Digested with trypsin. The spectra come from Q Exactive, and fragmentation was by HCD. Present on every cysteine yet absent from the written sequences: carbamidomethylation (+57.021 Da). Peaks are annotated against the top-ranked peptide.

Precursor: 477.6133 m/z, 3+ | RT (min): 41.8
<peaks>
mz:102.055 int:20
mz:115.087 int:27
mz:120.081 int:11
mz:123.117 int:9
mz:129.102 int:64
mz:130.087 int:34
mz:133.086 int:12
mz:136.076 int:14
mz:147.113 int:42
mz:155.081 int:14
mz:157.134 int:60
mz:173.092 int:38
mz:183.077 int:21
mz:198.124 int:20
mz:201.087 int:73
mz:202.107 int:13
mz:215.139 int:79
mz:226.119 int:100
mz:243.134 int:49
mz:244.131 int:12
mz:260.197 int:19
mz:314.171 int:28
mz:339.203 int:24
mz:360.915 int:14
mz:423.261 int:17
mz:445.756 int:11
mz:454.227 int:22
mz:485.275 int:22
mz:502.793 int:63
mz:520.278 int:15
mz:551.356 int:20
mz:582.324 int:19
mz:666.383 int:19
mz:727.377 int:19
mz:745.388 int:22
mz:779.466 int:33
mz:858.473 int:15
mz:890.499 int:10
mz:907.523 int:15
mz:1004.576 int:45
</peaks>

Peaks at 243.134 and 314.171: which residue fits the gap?
It works out to 71.037, which fits alanine (A) (residue mass 71.037).

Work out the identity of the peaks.
147.113 is y1 +K, 260.197 is y2 +L, 423.261 is y3 +Y, 551.356 is y4 +K, 666.383 is y5 +D, 779.466 is y6 +I, 907.523 is y7 +Q, 1004.576 is y8 +P, 502.793 is y8²⁺, 243.134 is b2 +IE, 314.171 is b3 +A, 129.102 is y1-H2O, 130.087 is y1-NH3, 890.499 is y7-NH3, 445.756 is y7-NH3²⁺, 215.139 is a2, 173.092 is internal EA-CO, 183.077 is internal EA-H2O, 198.124 is internal PQ-CO, 201.087 is internal EA, 226.119 is internal PQ, 244.131 is internal DK, 339.203 is internal IPQ, 454.227 is internal PQID, 485.275 is internal QIDK, 520.278 is internal IDKY, 582.324 is internal PQIDK, 745.388 is internal PQIDKY, 102.055 is E immonium, 136.076 is Y immonium

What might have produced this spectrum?
IEAIPQIDKYLK (0.99)